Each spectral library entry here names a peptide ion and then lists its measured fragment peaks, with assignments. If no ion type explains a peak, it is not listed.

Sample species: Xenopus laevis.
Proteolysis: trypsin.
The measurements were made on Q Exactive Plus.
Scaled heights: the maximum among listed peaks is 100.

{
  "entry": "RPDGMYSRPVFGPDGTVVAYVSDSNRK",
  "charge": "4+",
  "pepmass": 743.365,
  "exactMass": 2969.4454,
  "mz_array": [353.6790, 369.1865, 484.7370, 504.2869, 619.3195, 653.8201, 682.3276, 706.3479, 788.3718, 805.4135, 816.8919, 858.4050, 858.8956, 867.4048, 916.9385, 966.4742, 968.4784, 1002.0074, 1039.5272, 1083.5297, 1138.5890],
  "intensity_array": [7, 27, 8, 31, 20, 22, 21, 100, 37, 65, 11, 55, 36, 71, 97, 36, 56, 45, 53, 25, 22],
  "label": ["y6++", "b3", "y8++", "y4", "y5", "b11++", "b12++", "y6", "b14++", "y7", "b15++", "b16-H2O++", "b16-NH3++", "b16++", "b17++", "b18++", "y8", "b19++", "y9", "b20++", "y10"]
}
How sure: confident

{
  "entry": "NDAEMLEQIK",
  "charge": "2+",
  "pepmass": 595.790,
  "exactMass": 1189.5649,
  "mz_array": [84.0451, 84.0814, 86.0970, 87.0559, 88.0399, 101.0713, 102.0552, 129.1025, 130.0862, 147.1128, 201.0869, 202.0820, 213.0503, 230.0769, 258.1079, 260.1969, 284.0863, 301.1140, 370.2446, 371.1905, 371.2310, 374.1730, 388.2537, 517.2988, 630.3820, 761.4205, 872.4499, 890.4619, 961.4974],
  "intensity_array": [19, 36, 77, 30, 40, 15, 21, 22, 14, 31, 16, 35, 15, 100, 15, 20, 19, 45, 15, 18, 14, 12, 17, 32, 43, 50, 14, 30, 34],
  "label": ["E-H2O immonium", "K-NH3 immonium", "L/I immonium", "a1", "D immonium", "Q immonium", "E immonium", "y1-H2O", "y1-NH3", "y1", "internal AE", "a2", "b2-NH3", "b2", "internal EQ", "y2", "b3-NH3", "b3", "y3-H2O", "internal LEQ", "y3-NH3", "internal EML", "y3", "y4", "y5", "y6", "y7-H2O", "y7", "y8"]
}
How sure: confident

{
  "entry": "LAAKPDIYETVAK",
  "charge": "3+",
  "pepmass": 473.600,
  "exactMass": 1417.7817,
  "mz_array": [102.0551, 129.1021, 130.0861, 136.0755, 147.1125, 157.1331, 185.1282, 200.1390, 218.1491, 326.1706, 418.2640, 518.2696, 582.3142, 709.4224, 710.3696, 823.4521, 1035.5382],
  "intensity_array": [7, 100, 8, 21, 15, 16, 9, 14, 11, 7, 9, 4, 3, 7, 3, 3, 24],
  "label": ["E immonium", "y1-H2O", "y1-NH3", "Y immonium", "y1", "a2", "b2", "y2-H2O", "y2", "internal PDI", "y4", "y9++", "y10++", "b7", "y6", "y7", "y9"]
}
How sure: confident

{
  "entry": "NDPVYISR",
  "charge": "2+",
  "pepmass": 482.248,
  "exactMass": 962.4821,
  "mz_array": [70.0656, 72.0814, 86.0966, 87.0557, 88.0396, 136.0751, 169.1327, 175.1183, 197.1276, 202.0817, 230.0763, 262.1499, 310.1027, 360.1891, 367.7126, 375.2349, 538.2964, 637.3659, 734.4177],
  "intensity_array": [83, 21, 9, 21, 28, 11, 59, 12, 24, 43, 40, 8, 8, 10, 42, 19, 100, 40, 91],
  "label": ["P immonium", "V immonium", "L/I immonium", "a1", "D immonium", "Y immonium", "internal PV-CO", "y1", "internal PV", "a2", "b2", "y2", "b3-NH3", "internal PVY", "y6++", "y3", "y4", "y5", "y6"]
}
How sure: confident

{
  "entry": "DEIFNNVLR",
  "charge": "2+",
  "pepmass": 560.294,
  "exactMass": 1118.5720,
  "mz_array": [86.0968, 102.0555, 120.0805, 175.1183, 217.0815, 245.0755, 615.3533, 762.4255],
  "intensity_array": [100, 9, 16, 13, 49, 82, 35, 91],
  "label": ["L/I immonium", "E immonium", "F immonium", "y1", "a2", "b2", "y5", "y6"]
}
How sure: confident

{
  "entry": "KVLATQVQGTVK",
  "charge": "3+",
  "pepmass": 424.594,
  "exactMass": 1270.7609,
  "mz_array": [101.0711, 129.1019, 130.0862, 147.1121, 185.1285, 185.1643, 213.1587, 246.1807, 248.1672, 341.2549, 404.2484, 412.2894, 495.3238, 514.2927, 515.2799, 532.3032, 631.3763, 641.3935, 742.3948],
  "intensity_array": [100, 93, 51, 72, 13, 63, 21, 23, 31, 21, 77, 57, 41, 16, 81, 43, 57, 22, 12],
  "label": ["Q immonium", "y1-H2O", "y1-NH3", "y1", "internal LA", "internal VL-CO", "internal VL", "y2", "b5-H2O++", "b3", "y4", "b4", "b5-H2O", "y5-H2O", "y5-NH3", "y5", "y6", "b6", "y7-NH3"]
}
How sure: confident